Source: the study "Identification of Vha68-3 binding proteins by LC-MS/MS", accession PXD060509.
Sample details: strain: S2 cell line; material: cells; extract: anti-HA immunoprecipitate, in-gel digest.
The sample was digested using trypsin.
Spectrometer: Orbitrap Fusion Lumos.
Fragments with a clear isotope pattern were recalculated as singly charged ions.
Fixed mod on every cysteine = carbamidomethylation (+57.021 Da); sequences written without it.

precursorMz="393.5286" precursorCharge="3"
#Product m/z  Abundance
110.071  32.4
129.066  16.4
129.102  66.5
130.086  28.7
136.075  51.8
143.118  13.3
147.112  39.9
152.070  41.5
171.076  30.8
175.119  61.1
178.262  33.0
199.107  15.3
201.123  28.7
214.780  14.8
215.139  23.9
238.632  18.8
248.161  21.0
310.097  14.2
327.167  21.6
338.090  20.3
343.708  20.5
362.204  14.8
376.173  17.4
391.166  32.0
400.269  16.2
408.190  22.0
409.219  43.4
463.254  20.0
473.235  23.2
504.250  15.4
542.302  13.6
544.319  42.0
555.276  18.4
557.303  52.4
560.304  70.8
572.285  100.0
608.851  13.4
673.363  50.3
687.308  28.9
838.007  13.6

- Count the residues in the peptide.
  10 residues long.

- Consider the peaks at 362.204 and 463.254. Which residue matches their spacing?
  Spacing 101.050 -> threonine (T), residue mass 101.048.

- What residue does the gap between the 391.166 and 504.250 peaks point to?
  Gap: 113.084 | Match: leucine or isoleucine (L/I) | Residue mass: 113.084

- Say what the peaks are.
  y5	560.304
y1-H2O	129.102
y1	147.112
b3	391.166
y1-NH3	130.086
b3-CH4SO	327.167
y2	248.161
y4	463.254
b5-CH4SO	555.276
b4	504.250
y3	362.204
y5-H2O	542.302

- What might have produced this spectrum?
  KM[Oxidation]DIDPTNTK, high